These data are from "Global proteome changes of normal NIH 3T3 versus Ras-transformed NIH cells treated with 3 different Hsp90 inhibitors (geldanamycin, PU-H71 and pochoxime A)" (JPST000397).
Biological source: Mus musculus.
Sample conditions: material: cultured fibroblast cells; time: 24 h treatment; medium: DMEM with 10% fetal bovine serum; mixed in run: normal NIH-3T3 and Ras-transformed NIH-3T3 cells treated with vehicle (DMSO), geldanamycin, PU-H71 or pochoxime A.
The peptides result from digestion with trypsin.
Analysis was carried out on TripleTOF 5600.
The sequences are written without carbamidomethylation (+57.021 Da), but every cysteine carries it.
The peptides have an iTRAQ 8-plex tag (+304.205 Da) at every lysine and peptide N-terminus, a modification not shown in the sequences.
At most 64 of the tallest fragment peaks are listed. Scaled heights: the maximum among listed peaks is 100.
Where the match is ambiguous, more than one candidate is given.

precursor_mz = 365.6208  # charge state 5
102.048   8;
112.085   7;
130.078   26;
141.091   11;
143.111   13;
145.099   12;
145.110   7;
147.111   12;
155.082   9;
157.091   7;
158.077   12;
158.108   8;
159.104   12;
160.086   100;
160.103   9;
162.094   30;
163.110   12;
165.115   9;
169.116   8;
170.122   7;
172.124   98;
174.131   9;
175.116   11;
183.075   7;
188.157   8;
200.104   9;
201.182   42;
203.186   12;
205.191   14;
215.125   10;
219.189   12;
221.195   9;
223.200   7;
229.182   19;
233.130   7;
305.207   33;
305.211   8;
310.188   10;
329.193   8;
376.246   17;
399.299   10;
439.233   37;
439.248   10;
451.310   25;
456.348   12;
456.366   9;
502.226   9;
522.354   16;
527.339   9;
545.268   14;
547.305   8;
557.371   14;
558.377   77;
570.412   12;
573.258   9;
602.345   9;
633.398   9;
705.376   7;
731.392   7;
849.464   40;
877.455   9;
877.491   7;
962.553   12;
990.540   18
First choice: ASREEILAQAK - highly likely, 90%
Elemental formula: C65[13C]14H138N22[15N]2O24 | Theoretical neutral mass: 1823.0726 Da | Mass error: -2.7 ppm | Intensity explained: 20% | Backbone bonds with an ion: 6 of 10 | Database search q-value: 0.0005 | Organism: Mus musculus | Neutral mass: 1823.068 Da
Ions assigned:
| m/z | ion |
|---|---|
| 451.310 | y(1) +K |
| 522.354 | y(2) +A |
| 376.246 | b(1) +A |
| 310.188 | b(3)++ +SR |
| 877.455 | b(5) +EE |
| 439.233 | b(5)++ |
| 990.540 | b(6) +I |
| 602.345 | b(3)-NH3 |
| 731.392 | b(4)-NH3 |
| 849.464 | a(5) |
| 962.553 | a(6) |
| 112.085 | R-NH3 immonium |
| 305.211 | cleaved tag |